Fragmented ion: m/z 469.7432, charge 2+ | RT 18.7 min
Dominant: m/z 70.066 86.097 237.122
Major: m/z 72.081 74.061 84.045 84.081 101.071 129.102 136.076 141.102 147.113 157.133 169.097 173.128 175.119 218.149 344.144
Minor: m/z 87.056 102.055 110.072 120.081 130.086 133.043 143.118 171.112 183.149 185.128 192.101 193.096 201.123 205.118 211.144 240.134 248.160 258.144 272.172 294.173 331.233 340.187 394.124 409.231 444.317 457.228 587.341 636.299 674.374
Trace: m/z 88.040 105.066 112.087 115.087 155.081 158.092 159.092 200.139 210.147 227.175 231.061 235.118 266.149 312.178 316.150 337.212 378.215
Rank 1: TYDDLLAK - good, 85%
Elemental formula: C42H67N9O15; Mass error: -4.1 ppm; Matched intensity: 48%; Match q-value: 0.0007; Protein: Growth/differentiation factor 15 (GDF15, Q99988); Position in protein: 296-303; Taxon: Homo sapiens; Precursor neutral mass: 937.472 Da; Termini: one end was not made by the enzyme; Residues whose order the peaks leave open: T1-Y2
Interpreted peaks:
86.097	immonium L/I
237.122	a2
136.076	immonium Y
129.102	y1-18
74.061	a1
344.144	DDL internal
84.081	immonium K-17
218.149	y2
147.113	y1
674.374	y6
130.086	y1-17
201.123	y2-17
331.233	y3
394.124	YDD internal
444.317	y4
457.228	DDLL internal
200.139	y2-18
88.040	immonium D

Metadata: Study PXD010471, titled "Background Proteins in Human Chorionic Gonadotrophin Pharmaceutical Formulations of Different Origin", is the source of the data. Organism of origin: Homo sapiens. The peptides result from digestion with trypsin. The spectra come from Q Exactive, and fragmentation was by HCD.